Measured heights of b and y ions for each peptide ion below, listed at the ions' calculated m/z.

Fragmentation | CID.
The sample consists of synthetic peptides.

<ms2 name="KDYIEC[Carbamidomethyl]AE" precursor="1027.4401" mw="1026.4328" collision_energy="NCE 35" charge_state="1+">
<m_z>379.128 407.193 508.171 520.277 621.255 649.319 784.318 809.350 880.387 899.345</m_z>
<intensity>3.8 4.0 4.0 17.8 11.5 33.5 13.2 42.7 100.0 2.5</intensity>
<ion>"y3" "b3" "y4" "b4" "y5" "b5" "y6" "b6" "b7" "y7"</ion>
</ms2>

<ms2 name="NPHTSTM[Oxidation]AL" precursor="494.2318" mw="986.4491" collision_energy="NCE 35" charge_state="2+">
<m_z>203.139 212.103 269.124 319.648 349.162 350.174 388.684 393.166 428.685 437.210 450.210 451.222 537.242 538.254 638.289 639.302 776.361 785.325 856.362 873.413</m_z>
<intensity>12.1 1.9 0.2 0.5 1.4 5.3 1.2 10.8 100.0 12.8 2.5 3.7 2.0 0.8 3.1 2.8 3.4 26.0 16.7 0.3</intensity>
<ion>"y2" "b2" "b5++" "b6++" "b3" "y3" "y7++" "b7++" "b8++" "y8++" "b4" "y4" "b5" "y5" "b6" "y6" "y7" "b7" "b8" "y8"</ion>
</ms2>

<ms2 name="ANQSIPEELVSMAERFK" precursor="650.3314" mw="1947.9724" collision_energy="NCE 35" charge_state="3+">
<m_z>186.087 290.166 294.181 314.146 391.205 401.178 450.282 484.255 514.262 579.325 605.318 669.840 718.366 740.357 774.908 781.403 818.424 828.406 868.435 869.400 882.453 901.941 939.475 967.503 982.484 1080.587 1081.552 1168.584 1209.630 1435.725</m_z>
<intensity>0.9 0.1 0.7 3.0 0.6 2.1 0.4 0.5 5.1 0.4 0.7 0.4 100.0 0.4 13.5 0.3 63.4 0.3 0.7 1.0 41.4 0.3 0.5 0.1 0.1 0.1 0.1 0.1 0.1 0.1</intensity>
<ion>"b2" "y4++" "y2" "b3" "y6++" "b4" "y3" "y8++" "b5" "y4" "y10++" "y11++" "y12++" "b7" "y13++" "y6" "y14++" "b15++" "y7" "b8" "y15++" "b16++" "y16++" "y8" "b9" "y9" "b10" "b11" "y10" "y12"</ion>
</ms2>

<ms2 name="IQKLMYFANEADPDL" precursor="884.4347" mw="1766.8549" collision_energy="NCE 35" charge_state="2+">
<m_z>247.129 344.182 370.245 459.209 483.329 498.273 530.246 555.294 614.369 655.334 659.288 712.848 761.374 763.863 773.331 777.433 818.887 827.893 844.368 924.501 991.437 995.538 1109.581 1154.500 1238.624 1285.541 1309.661 1398.625 1424.688 1521.741 1526.720 1636.768 1654.778</m_z>
<intensity>0.1 47.5 2.2 12.2 8.7 0.2 3.7 1.0 22.1 1.7 6.2 13.5 2.3 1.0 17.0 42.9 36.7 5.2 28.5 32.9 37.5 27.8 11.4 35.9 10.7 7.2 19.2 5.7 100.0 0.1 9.2 0.1 0.2</intensity>
<ion>"y2" "y3" "b3" "y4" "b4" "b8++" "y5" "b9++" "b5" "b11++" "y6" "b12++" "b13++" "y13++" "y7" "b6" "b14++" "y14++" "y8" "b7" "y9" "b8" "b9" "y10" "b10" "y11" "b11" "y12" "b12" "b13" "y13" "b14" "y14"</ion>
</ms2>

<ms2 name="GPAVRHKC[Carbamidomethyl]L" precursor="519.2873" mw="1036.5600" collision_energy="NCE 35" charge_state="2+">
<m_z>155.081 226.119 292.133 357.197 373.725 406.732 420.228 442.250 453.740 481.288 490.777 557.286 618.347 713.388 746.442 812.456 883.493</m_z>
<intensity>2.2 5.2 64.7 4.3 45.5 12.7 28.6 34.2 88.1 26.8 9.0 12.4 20.2 22.3 100.0 14.4 12.0</intensity>
<ion>"b2" "b3" "y2" "y5++" "b7++" "y6++" "y3" "y7++" "b8++" "b5" "y8++" "y4" "b6" "y5" "b7" "y6" "y7"</ion>
</ms2>

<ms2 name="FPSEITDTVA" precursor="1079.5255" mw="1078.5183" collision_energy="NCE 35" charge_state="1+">
<m_z>332.160 405.198 461.203 506.246 574.287 619.330 675.335 748.372 790.362 835.404 891.409 932.457 990.478</m_z>
<intensity>0.3 0.1 5.1 0.4 14.8 1.0 7.7 0.9 42.9 1.0 21.6 1.0 100.0</intensity>
<ion>"b3" "y4" "b4" "y5" "b5" "y6" "b6" "y7" "b7" "y8" "b8" "y9" "b9"</ion>
</ms2>

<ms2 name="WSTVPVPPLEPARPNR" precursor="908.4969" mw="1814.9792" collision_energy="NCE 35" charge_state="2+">
<m_z>274.119 289.162 375.166 386.215 474.235 476.770 525.296 542.316 571.287 573.823 613.353 623.357 670.356 671.883 710.406 715.893 721.417 764.420 767.409 771.941 815.457 821.441 839.448 864.461 952.532 977.545 1049.585 1106.588 1146.638 1203.641 1245.706 1274.678 1342.759 1430.779 1441.827 1527.832 1542.875 1629.907 1641.875</m_z>
<intensity>1.6 0.1 4.6 18.7 2.6 1.2 7.1 2.9 4.0 100.0 0.6 4.1 3.3 86.7 74.7 0.6 27.8 1.0 1.4 27.3 8.3 1.5 4.2 3.1 1.9 3.0 6.9 26.0 59.7 1.0 3.4 2.3 42.9 23.9 0.9 0.6 0.3 0.3 13.9</intensity>
<ion>"b2" "y2" "b3" "y3" "b4" "y8++" "y9++" "y4" "b5" "y10++" "y5" "y11++" "b6" "y12++" "y6" "b13++" "y13++" "b14++" "b7" "y14++" "y15++" "b15++" "y7" "b8" "y8" "b9" "y9" "b10" "y10" "b11" "y11" "b12" "y12" "b13" "y13" "b14" "y14" "y15" "b15"</ion>
</ms2>

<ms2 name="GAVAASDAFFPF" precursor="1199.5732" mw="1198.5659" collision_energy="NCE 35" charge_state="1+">
<m_z>370.208 410.207 457.241 557.276 572.267 628.313 643.305 743.340 790.373 830.372 901.409 937.441 972.446 1034.494 1071.515 1142.552</m_z>
<intensity>0.2 0.4 0.2 0.2 1.0 0.4 3.0 0.4 20.3 3.5 5.8 100.0 0.9 5.2 0.3 0.1</intensity>
<ion>"b5" "y3" "b6" "y4" "b7" "y5" "b8" "y6" "b9" "y7" "y8" "b10" "y9" "b11" "y10" "y11"</ion>
</ms2>